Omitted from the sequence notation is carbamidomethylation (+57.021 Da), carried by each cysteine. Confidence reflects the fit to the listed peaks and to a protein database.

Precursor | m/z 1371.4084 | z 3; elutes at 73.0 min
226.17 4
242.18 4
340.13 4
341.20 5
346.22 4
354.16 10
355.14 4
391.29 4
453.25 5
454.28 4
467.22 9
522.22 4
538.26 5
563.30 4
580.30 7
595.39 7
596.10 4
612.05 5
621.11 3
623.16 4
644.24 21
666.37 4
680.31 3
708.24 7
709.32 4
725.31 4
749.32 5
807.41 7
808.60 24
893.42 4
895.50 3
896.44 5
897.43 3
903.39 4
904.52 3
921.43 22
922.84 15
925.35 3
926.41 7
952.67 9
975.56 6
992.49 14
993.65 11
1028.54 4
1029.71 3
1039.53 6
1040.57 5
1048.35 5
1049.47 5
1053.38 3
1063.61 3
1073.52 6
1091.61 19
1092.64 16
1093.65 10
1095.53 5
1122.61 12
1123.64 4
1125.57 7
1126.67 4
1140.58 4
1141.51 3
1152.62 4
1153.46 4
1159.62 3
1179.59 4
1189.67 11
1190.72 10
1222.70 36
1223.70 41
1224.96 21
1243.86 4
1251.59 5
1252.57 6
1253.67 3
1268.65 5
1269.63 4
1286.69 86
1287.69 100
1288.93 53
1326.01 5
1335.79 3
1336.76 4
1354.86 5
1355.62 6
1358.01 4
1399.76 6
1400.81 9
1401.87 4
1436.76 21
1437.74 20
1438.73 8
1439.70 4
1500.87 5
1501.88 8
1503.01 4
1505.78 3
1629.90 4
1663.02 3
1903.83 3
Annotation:
ion	m/z
y7	896.44
y9	1092.64
y10	1189.67
y11	1286.69
y11(2+)	644.24
y12	1399.76
y13	1500.87
b5	522.22
b8	808.60
b9	921.43
b10	992.49
b11	1091.61
b12	1251.59
b14	1436.76
b17(2+)	895.50
b10-17	975.56
b28-18(2+)	1501.88
a12	1223.70
a15	1505.78
y7 isotope	897.43
y9 isotope	1093.65
b14 isotope	1437.74
Possible sequences:
1. GVDHLTNAIAVCGQPQQLLQVLQQTLPPPVFQM(ox)LLTK (almost certain)
Mods: oxidation on M33; Calculated monoisotopic mass: 4111.1962 Da; Error: +1.7 ppm; Backbone bonds with an ion: 14 of 36; Taxon: Homo sapiens; Neutral mass: 4111.203 Da; Stretches of unproven order: G1-L5, T6-A8, G13-Q14, P15-Q17, L18-Q24, P29-V30, F31-K37

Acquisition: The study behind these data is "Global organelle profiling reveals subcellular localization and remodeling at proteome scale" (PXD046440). The study's record names Homo sapiens and Human coronavirus OC43. Conditions of this sample: strain: HEK293; material: cells. Proteolysis was carried out with trypsin. Spectra were recorded on Orbitrap Fusion Lumos using HCD fragmentation. Fragment tolerance: 0.5 m/z.